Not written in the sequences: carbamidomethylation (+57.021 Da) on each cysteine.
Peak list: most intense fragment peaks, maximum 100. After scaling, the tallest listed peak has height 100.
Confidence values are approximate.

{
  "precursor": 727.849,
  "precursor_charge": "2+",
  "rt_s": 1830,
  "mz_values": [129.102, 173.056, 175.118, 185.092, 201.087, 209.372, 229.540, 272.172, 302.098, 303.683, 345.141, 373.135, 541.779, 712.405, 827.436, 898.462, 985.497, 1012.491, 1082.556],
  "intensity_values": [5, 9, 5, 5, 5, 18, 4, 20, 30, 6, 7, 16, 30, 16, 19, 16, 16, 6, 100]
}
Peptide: DADAPSADAQQLPR (99%)
Modified residues: none; Molecular formula: C59H95N19O24; Calculated mass: 1453.6797 Da; Backbone bonds with an ion: 8 of 13; Source protein: Sec-independent protein translocase protein TatA (tatA, A0A1R1JBK8)
Marked peaks: 1082.56 (y10) | 541.78 (y10 2+) | 302.10 (b3) | 272.17 (y2) | 827.44 (y7) | 373.14 (b4) | 712.41 (y6) | 985.50 (y9) | 898.46 (y8) | 345.14 (a4) | 175.12 (y1) | 185.09 (PS internal)

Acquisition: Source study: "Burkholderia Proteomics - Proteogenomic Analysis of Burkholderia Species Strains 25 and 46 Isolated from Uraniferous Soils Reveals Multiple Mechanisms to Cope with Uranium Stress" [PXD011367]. The biological material was derived from Burkholderia sp. H5.7(2011). Sample details: strain: SRS-46; genome: SAMN08567954; material: cells; treatment: untreated (no uranium); dose: 0 µM uranium; time: 1 day; medium: 4 M medium with 0.04% yeast extract. Proteolysis was carried out with trypsin. Spectra were acquired on Q Exactive.